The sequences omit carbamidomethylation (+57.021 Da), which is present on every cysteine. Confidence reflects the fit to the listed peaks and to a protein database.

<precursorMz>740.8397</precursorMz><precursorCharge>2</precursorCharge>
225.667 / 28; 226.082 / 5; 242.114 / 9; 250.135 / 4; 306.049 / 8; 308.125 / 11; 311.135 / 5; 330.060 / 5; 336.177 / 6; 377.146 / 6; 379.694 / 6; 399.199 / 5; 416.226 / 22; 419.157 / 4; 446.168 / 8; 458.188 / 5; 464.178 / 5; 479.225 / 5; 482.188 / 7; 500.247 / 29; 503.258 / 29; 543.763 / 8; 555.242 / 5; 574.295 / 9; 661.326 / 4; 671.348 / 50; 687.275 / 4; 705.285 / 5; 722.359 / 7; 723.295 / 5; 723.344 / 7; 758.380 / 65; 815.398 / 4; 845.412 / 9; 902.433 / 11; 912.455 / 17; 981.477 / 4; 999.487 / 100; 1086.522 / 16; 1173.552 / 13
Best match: SGYSSPGSPGTPGSRS
Conf.: almost certain, 99%
Not ruled out: none
Modifications: none
Elemental formula: C60H93N19O25
Theoretical neutral mass: 1479.6590 Da
Mass error: +3.9 ppm
Bonds covered: 8 of 15
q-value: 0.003
Protein match: Microtubule-associated protein tau (MAPT, P10636)
Location: 512-527
Cleavage: one end was not made by the enzyme
Marked peaks:
ion	m/z
y(5)	503.258
y(7)	661.326
y(8)	758.380
y(8)²⁺	379.694
y(9)	845.412
y(10)	902.433
y(11)	999.487
y(11)²⁺	500.247
y(12)	1086.522
y(12)²⁺	543.763
y(13)	1173.552
b(3)	308.125
b(5)	482.188
b(8)	723.295
y(11)-H2O	981.477
b(4)-H2O	377.146
b(5)-H2O	464.178
b(8)-H2O	705.285
int SPG	242.114

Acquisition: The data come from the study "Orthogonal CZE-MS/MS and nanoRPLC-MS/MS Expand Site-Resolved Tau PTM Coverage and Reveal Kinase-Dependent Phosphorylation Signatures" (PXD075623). This one is from Homo sapiens. Sample conditions: material: recombinant tau protein, isoform 0N3R; treatment: GSK3β kinase. Digestion protease: trypsin. Precursors were fragmented using HCD; instrument: Orbitrap Exploris 480.